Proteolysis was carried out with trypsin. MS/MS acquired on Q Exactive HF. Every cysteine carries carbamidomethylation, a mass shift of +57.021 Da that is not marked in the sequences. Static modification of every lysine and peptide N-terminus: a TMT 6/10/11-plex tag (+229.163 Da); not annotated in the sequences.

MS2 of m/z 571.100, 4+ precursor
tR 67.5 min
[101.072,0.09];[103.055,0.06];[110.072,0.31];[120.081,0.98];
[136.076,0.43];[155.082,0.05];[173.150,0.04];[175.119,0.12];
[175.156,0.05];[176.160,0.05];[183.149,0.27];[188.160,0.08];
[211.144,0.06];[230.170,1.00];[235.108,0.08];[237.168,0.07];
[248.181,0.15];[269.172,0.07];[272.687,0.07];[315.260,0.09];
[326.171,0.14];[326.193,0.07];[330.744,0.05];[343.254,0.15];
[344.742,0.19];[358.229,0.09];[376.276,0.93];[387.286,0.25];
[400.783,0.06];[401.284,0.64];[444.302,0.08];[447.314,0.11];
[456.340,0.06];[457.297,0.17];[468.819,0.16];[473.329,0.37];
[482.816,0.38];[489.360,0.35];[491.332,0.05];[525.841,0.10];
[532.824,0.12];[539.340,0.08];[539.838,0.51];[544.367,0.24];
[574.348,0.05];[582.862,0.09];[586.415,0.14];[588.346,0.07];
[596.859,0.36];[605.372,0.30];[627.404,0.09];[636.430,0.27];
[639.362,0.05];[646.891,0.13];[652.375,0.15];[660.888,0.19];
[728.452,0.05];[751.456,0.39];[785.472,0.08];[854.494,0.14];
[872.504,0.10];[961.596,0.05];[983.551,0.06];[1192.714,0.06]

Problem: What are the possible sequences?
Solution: KTLYNNQPIDFLK 90%

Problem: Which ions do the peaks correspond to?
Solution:
101.07 Imm-Q
120.08 Imm-F
136.08 Imm-Y
183.15 PI-CO internal
211.14 PI internal
230.17 whole tag
326.17 PID internal
344.74 b2++
376.28 y1+
401.28 b3++
482.82 b4++
489.36 y2+
539.84 b5++
588.35 b6-NH3++
596.86 b6++
636.43 y3+
652.38 b7-NH3++
660.89 b7++
751.46 y4+
961.60 y6+
1192.71 b6+

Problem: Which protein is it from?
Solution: Bleomycin hydrolase (Blmh, Q8R016), residues 297 to 309.